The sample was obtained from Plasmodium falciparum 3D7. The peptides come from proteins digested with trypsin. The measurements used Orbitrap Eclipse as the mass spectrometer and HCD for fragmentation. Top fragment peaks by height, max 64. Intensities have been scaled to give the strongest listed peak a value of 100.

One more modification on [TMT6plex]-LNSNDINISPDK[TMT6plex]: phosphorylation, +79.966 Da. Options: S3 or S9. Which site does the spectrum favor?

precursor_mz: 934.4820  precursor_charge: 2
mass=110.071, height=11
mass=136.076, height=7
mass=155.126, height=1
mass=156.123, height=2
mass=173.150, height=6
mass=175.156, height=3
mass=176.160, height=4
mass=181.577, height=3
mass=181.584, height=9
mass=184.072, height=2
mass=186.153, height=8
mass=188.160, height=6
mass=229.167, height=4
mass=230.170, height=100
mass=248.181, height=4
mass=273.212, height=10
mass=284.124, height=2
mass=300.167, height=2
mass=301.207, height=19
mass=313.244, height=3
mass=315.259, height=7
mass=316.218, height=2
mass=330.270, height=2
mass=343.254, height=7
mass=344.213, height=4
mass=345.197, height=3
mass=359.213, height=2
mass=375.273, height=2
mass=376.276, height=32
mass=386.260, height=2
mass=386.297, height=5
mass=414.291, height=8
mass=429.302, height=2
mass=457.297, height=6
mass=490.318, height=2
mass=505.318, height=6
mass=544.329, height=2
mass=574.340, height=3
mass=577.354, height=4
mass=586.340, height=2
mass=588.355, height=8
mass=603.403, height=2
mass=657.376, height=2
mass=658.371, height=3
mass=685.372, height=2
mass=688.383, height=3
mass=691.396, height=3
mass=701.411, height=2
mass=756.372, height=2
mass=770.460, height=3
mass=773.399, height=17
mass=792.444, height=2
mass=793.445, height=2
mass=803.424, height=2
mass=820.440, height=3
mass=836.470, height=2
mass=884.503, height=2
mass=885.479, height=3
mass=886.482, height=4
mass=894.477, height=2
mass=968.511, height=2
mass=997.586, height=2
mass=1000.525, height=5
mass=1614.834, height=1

Assigned site S9: [TMT6plex]-LNSNDINIS[Phospho]PDK[TMT6plex]. Judged by b5 at 773.399, b6 at 886.482 and b7 at 1000.525, the fit is to S9 and not to S3.

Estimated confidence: confident, 99%
Identified fragments:
intact tag	230.17
a1	315.26
b1	343.25
y1	376.28
a2	429.30
b2	457.30
b3	544.33
y3	588.36
y4-H3PO4	657.38
b4	658.37
b5-NH3	756.37
y5-H3PO4	770.46
b5	773.40
y6-H3PO4	884.50
b6	886.48
y7-H3PO4	997.59
b7	1000.53